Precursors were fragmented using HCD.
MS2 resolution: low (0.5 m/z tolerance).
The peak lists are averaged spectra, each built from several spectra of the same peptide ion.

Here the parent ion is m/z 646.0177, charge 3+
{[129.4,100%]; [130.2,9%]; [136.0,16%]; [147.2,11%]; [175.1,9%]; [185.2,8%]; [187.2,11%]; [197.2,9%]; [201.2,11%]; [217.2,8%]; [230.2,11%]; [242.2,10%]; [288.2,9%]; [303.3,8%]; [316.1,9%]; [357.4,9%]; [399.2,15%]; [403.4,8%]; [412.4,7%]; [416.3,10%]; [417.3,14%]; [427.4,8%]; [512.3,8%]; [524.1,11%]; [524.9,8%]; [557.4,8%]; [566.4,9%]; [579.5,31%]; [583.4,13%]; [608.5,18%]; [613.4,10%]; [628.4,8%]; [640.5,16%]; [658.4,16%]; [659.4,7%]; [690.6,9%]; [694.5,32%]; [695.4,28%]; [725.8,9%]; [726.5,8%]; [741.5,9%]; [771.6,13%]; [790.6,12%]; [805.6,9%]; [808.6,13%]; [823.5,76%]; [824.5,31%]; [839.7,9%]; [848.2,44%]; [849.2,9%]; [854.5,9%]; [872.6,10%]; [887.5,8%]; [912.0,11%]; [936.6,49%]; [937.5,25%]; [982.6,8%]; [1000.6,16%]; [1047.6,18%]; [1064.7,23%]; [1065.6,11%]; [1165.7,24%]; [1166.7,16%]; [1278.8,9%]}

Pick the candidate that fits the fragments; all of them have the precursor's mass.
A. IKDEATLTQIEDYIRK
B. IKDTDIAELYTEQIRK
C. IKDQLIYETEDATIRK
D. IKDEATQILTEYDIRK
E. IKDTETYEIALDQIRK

It is A, IKDEATLTQIEDYIRK. b and y ions with a match: 24 for A, 9 for B, 10 for C, 16 for D and 9 for E.

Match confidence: 99%
Interpreted peaks:
immonium Y: 136.0
y(1): 147.2
b(2): 242.2
y(2): 303.3
b(3): 357.4
y(6)++: 412.4
y(3): 416.3
y(4): 579.5
y(9)++: 583.4
y(15)+++: 608.5
b(6): 658.4
b(6) M+1: 659.4
y(11)++: 690.6
y(5): 694.5
b(7): 771.6
y(13)++: 790.6
b(14)-H2O++: 808.6
y(6): 823.5
y(6) M+1: 824.5
y(14)++: 848.2
b(8)-H2O: 854.5
b(8): 872.6
y(15)++: 912.0
y(7): 936.6
y(7) M+1: 937.5
b(9)-H2O: 982.6
b(9): 1000.6
y(8)-NH3: 1047.6
y(8): 1064.7
y(8) M+1: 1065.6
y(9): 1165.7
y(9) M+1: 1166.7
y(10): 1278.8